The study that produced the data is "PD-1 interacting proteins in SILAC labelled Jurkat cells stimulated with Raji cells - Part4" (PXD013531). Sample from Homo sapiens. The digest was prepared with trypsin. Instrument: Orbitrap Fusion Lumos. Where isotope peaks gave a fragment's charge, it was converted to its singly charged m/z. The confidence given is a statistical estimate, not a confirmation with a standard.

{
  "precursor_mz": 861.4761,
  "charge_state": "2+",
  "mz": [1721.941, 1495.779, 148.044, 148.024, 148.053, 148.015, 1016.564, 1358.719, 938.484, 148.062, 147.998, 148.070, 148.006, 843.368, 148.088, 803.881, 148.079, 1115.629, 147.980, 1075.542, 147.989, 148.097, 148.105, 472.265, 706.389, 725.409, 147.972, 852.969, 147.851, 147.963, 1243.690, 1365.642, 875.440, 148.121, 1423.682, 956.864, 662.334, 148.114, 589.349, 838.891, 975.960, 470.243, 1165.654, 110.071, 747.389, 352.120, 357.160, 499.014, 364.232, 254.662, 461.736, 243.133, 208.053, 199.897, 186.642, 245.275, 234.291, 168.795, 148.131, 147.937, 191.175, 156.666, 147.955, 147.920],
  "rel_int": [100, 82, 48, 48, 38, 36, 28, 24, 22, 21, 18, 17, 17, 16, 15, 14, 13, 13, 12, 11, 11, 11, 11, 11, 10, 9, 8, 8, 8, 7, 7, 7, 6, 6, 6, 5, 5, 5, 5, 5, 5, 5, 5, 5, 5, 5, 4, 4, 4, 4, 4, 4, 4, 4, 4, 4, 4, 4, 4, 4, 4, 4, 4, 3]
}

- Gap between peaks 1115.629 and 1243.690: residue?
  Between the peaks lies a gap of 128.061, matching glutamine (Q), for which the residue mass is 128.059.

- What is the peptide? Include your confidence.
  LLHDQVGVIQFGPYK[Label:13C(6)15N(2)]
Posterior probability: 0.99
Runners-up: none found

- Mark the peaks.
  - 472.265: y4
- 747.389: y6
- 1016.564: y9
- 1115.629: y10
- 1243.690: y11
- 1358.719: y12
- 1495.779: y13
- 364.232: b3
- 706.389: b6
- 852.969: precursor-NH3++
- 1721.941: precursor
- 110.071: imm(H)

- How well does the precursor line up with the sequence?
  The theoretical m/z is 861.4769, which gives an error of -0.9 ppm.

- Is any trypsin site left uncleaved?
  Zero.

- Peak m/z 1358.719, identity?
  m/z 1358.719, ion y12, the last 12 residues (DQVGVIQFGPYK), charge 1+.

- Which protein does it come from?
  Coatomer subunit alpha (COPA, P53621), residues 942 to 956.